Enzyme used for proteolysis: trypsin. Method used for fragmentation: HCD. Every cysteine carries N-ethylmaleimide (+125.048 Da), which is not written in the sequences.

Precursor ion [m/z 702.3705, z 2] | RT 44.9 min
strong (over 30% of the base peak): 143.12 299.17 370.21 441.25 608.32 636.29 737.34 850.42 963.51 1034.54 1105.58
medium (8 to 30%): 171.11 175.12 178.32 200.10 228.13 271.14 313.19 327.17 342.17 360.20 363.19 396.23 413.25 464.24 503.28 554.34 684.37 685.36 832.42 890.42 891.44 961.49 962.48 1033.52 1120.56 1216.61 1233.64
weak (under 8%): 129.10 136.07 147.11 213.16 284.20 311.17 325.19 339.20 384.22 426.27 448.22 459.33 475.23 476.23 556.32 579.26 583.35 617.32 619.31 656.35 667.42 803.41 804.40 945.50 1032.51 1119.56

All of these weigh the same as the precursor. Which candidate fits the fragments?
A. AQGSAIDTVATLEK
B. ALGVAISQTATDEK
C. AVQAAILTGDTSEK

AVQAAILTGDTSEK (C).

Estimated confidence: secure
Peak assignments:
129.10: y1-H2O
143.12: a2
147.11: y1
171.11: b2
200.10: QA internal
228.13: VQ internal
271.14: QAA internal
299.17: b3
363.19: y3
370.21: b4
384.22: QAAI internal
413.25: a5
441.25: b5
464.24: y4
554.34: b6
579.26: y5
608.32: y12-H2O^2
617.32: y12^2
636.29: y6
667.42: b7
737.34: y7
832.42: y8-H2O
850.42: y8
945.50: y9-H2O
963.51: y9
1034.54: y10
1105.58: y11
1216.61: y12-NH3
1233.64: y12